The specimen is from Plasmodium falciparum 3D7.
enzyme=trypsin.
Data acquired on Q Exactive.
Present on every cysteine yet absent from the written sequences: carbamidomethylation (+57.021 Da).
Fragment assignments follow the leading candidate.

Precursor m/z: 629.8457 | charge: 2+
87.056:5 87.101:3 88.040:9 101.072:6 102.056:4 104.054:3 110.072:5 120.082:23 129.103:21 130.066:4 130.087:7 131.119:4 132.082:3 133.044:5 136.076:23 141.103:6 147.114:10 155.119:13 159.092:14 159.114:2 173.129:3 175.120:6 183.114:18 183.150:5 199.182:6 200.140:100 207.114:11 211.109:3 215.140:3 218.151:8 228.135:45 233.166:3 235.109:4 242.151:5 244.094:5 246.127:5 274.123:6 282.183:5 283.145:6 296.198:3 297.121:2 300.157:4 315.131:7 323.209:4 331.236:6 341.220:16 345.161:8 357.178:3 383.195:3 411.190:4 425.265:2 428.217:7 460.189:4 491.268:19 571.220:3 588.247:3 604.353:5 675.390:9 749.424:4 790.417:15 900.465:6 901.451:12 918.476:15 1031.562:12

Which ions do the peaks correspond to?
{"147.114": "y1", "218.151": "y2", "331.236": "y3", "491.268": "y4", "604.353": "y5", "675.390": "y6", "790.417": "y7", "918.476": "y8", "1031.562": "y9", "228.135": "b2", "341.220": "b3", "129.103": "y1-H2O", "130.087": "y1-NH3", "900.465": "y8-H2O", "901.451": "y8-NH3", "211.109": "b2-NH3", "323.209": "b3-H2O", "87.056": "a1", "200.140": "a2", "242.151": "IQ internal", "244.094": "QD internal", "246.127": "IC-CO internal", "274.123": "IC internal", "300.157": "DAI internal", "315.131": "QDA internal", "345.161": "AIC internal", "357.178": "IQD internal", "428.217": "IQDA internal", "460.189": "DAIC internal", "88.040": "imm D", "101.072": "imm Q", "133.044": "imm C(cam)"}

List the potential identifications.
1) NLIQDAICLAK | 0.99

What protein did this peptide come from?
Glycylpeptide N-tetradecanoyltransferase (NMT, Q8ILW6), residues 347 to 357.